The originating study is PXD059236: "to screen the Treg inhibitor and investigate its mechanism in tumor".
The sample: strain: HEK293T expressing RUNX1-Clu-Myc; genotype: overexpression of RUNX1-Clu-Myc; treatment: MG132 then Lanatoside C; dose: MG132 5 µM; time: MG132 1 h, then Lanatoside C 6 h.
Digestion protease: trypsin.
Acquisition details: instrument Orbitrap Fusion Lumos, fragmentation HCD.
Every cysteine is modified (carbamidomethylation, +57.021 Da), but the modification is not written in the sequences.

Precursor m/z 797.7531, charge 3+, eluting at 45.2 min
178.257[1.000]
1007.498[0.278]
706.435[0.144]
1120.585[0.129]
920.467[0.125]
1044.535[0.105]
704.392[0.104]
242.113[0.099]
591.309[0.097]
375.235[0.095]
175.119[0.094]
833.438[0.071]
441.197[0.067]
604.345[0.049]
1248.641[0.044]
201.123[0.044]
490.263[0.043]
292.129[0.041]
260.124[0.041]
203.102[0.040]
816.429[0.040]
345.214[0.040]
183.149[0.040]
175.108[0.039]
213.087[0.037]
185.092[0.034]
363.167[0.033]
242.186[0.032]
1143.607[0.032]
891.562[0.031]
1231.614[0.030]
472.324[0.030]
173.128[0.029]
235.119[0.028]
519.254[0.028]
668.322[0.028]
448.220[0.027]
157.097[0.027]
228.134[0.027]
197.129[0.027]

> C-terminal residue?
Arginine, written R.

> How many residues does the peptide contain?
Number of residues: 21.

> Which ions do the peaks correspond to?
{"y9": 1007.498, "y10": 1120.585, "y8": 920.467, "b9": 1044.535, "y6": 704.392, "y5": 591.309, "y3": 375.235, "y1": 175.119, "y7": 833.438, "int(PDID)": 441.197, "b5": 604.345, "y11": 1248.641, "int(LS)": 201.123, "y4": 490.263, "int(YQ)": 292.129, "b7": 816.429, "int(PD)": 213.087, "int(PD-CO)": 185.092, "int(YQA)": 363.167, "b2": 242.186, "b10": 1143.607, "y11-NH3": 1231.614, "int(LS-CO)": 173.128, "int(PDIDVQ)": 668.322, "int(VQ)": 228.134}

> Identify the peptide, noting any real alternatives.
{"LKYQAPDIDVQLSSELTDSLR": "99%"}

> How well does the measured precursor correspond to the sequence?
The error is +1.9 ppm relative to the theoretical m/z of 797.7516.

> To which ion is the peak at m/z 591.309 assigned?
It is y5 at m/z 591.309: the last 5 residues (TDSLR), charge 1+.

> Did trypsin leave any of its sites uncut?
After K2; 1 in total.